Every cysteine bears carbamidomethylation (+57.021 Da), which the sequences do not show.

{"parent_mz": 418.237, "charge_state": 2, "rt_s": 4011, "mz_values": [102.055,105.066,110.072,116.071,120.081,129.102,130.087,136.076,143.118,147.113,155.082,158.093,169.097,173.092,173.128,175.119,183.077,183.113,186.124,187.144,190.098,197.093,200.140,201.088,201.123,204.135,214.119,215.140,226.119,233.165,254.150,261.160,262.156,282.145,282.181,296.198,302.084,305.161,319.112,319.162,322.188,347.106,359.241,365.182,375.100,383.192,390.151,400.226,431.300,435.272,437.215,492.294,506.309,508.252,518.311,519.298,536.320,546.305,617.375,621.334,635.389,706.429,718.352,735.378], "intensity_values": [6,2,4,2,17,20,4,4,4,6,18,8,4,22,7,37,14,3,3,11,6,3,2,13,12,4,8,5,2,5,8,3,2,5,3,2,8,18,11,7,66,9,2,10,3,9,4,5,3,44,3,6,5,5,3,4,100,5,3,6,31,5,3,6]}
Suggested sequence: EAVTLFR
Confidence in the match: 99%
Formula: C38H62N10O11 | Protein: Thiazole synthase (thiG, A0AAI8QGZ0) | Observed mass: 834.459 Da
Peak labels: 536.320 [y4], 322.188 [y2], 435.272 [y3], 175.119 [y1], 635.389 [y5], 173.092 [a2], 305.161 [y2-NH3], 120.081 [imm(F)], 183.077 [b2-H2O], 201.088 [b2], 201.123 [int. VT], 187.144 [int. TL-CO], 383.192 [b4-H2O], 158.093 [y1-NH3], 173.128 [int. VT-CO], 102.055 [a1], 215.140 [int. TL], 282.145 [b3-H2O], 233.165 [int. LF-CO], 706.429 [y6], 519.298 [y4-NH3], 518.311 [y4-H2O], 617.375 [y5-H2O], 261.160 [int. LF], 183.113 [int. VT-H2O]
Probably mixed in: VNIADFR (2+, m/z 417.73): 214.119 [b2], 437.215 [y3], 508.252 [y4], 621.334 [y5], 735.378 [y6]

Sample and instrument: The sample was prepared from Helicobacter cinaedi CCUG 18818 = ATCC BAA-847. The sample: strain: ATCC BAA-847. Digested with trypsin. Measured on Q Exactive HF.